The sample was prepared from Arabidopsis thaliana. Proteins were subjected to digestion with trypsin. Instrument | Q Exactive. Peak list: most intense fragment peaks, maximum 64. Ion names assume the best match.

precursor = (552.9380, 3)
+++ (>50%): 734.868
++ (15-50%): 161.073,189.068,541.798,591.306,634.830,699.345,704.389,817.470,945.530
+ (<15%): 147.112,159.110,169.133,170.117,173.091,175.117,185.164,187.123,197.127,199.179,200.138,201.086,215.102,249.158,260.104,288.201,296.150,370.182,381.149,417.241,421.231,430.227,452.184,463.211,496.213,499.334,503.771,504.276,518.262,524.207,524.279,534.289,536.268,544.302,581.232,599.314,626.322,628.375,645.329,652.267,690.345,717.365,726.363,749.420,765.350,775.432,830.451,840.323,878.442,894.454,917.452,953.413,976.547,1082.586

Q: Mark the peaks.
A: y(1) at 175.117; y(2) at 288.201; y(3) at 417.241; y(4) at 504.276; y(5) at 591.306; y(6) at 704.389; y(7) at 817.470; y(8) at 945.530; y(9) at 1082.586; y(9)(2+) at 541.798; y(10)(2+) at 599.314; y(11)(2+) at 634.830; y(12)(2+) at 699.345; y(13)(2+) at 734.868; b(2) at 189.068; b(3) at 260.104; b(8) at 840.323; b(9) at 953.413; y(11)-NH3(2+) at 626.322; y(12)-H2O(2+) at 690.345; y(13)-NH3(2+) at 726.363; a(2) at 161.073; int(AE-CO) at 173.091; int(AE) at 201.086; int(DHQ) at 381.149; int(ADHQ) at 452.184

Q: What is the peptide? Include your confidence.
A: GMAEADHQILSSEIR
How sure: very high
Next best: none found

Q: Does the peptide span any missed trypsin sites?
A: None.

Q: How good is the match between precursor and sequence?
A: The expected m/z is 552.9385, making the error -0.9 ppm.